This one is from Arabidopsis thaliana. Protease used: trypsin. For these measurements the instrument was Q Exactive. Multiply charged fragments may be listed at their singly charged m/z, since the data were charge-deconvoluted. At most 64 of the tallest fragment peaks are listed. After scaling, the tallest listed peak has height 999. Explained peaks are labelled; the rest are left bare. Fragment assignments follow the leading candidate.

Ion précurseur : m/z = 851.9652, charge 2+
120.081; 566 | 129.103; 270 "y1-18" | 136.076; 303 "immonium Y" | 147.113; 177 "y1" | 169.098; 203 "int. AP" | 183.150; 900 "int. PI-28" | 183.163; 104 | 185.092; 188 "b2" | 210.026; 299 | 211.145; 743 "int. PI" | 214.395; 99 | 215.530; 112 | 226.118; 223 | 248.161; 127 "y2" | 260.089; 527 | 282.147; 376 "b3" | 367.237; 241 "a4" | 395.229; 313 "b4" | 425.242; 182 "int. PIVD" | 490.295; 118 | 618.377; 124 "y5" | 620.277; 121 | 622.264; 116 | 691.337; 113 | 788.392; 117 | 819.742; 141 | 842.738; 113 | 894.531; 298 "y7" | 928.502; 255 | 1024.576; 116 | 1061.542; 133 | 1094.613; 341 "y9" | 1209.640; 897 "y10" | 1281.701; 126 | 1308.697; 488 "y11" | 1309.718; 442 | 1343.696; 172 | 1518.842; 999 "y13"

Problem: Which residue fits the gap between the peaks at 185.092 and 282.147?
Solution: Between the peaks lies a gap of 97.055, matching proline (P), for which the residue mass is 97.053.

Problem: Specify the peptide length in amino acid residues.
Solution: 15 residues long.

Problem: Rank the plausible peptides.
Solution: (ac)-AAPIVDAEYLKEITK (very strong)

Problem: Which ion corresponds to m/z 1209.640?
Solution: Identity of m/z 1209.640: y10 - the last 10 residues (DAEYLKEITK), charge 1+.